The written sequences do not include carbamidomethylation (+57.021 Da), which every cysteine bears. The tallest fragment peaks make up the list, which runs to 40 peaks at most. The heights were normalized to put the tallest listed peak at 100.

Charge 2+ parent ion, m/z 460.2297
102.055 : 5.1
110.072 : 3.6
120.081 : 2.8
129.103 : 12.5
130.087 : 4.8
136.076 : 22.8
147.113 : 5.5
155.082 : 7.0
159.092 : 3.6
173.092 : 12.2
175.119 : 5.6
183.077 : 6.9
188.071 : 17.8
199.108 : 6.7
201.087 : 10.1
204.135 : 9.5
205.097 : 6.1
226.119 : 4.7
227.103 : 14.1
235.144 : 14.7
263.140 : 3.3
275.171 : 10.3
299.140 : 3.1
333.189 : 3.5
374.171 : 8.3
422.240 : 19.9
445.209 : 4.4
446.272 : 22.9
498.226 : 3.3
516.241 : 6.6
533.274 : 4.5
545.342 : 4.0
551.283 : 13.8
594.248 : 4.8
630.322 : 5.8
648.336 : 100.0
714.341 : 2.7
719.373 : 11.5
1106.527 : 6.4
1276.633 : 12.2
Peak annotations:
102.055: a1
120.081: imm(F)
129.103: y1-H2O
130.087: y1-NH3
147.113: y1
173.092: a2
183.077: b2-H2O
199.108: internal PE-CO
201.087: b2
204.135: y2
227.103: internal PE
275.171: y3
374.171: internal PEF
422.240: y4
445.209: internal APEF
533.274: y5-H2O
551.283: y5
630.322: y6-H2O
648.336: y6
719.373: y7
Possible sequences:
* EAAPEFAGK (confidence 99%)
Precursor mass error: +0.2 ppm
Share of listed intensity explained: 63%
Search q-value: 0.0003
Protein match: thioredoxin-dependent peroxiredoxin (Tb08.26N11.460, D6XKT6)
Position in protein: 40-48
Stretches of unproven order: E1-A2

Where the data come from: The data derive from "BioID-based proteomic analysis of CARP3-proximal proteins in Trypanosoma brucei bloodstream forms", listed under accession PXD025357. Material from Trypanosoma brucei was analysed. BioID streptavidin enrichment; short SDS-PAGE single band, reduction, alkylation, in-gel trypsin digest; nanoLC C18 108 min gradient on Q Exactive, positive mode, top-12 data-dependent HCD. Experimental condition: material: cells; time: bloodstream form. The proteins had been digested by trypsin. Measurements were performed with Q Exactive as the instrument. Peaks come from MaxQuant's processed lists, in which most multiply charged fragments are given as 1+.